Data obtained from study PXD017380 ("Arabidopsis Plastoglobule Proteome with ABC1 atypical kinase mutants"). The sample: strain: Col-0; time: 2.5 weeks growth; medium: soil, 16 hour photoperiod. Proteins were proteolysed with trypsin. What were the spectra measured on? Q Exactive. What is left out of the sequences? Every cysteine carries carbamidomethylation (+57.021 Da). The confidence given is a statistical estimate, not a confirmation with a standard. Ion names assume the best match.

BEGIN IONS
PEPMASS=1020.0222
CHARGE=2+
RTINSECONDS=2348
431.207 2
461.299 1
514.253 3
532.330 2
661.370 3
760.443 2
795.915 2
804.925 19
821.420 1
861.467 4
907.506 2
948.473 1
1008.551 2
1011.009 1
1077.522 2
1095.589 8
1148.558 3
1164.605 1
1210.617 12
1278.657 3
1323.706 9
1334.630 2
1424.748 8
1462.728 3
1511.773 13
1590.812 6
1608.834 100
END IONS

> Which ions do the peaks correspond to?
532.33 [y4], 661.37 [y5], 760.44 [y6], 907.51 [y7], 1008.55 [y8], 1095.59 [y9], 1210.62 [y10], 1323.71 [y11], 1424.75 [y12], 1511.77 [y13], 1608.83 [y14], 804.93 [y14^2], 861.47 [y15^2], 431.21 [b4], 1590.81 [y14-18], 795.92 [y14-18^2], 1011.01 [precursor-18^2], 514.25 [internal PSTLD]

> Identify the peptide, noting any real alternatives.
{"STELPSTLDSTFVEAWKK": 0.99}

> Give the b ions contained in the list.
b4.

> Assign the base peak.
At m/z 1608.834: y14, corresponding to the last 14 residues (PSTLDSTFVEAWKK), charge 1+.

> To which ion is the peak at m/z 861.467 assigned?
For m/z 861.467, the assignment is y15^2: the last 15 residues (LPSTLDSTFVEAWKK), charge 2+.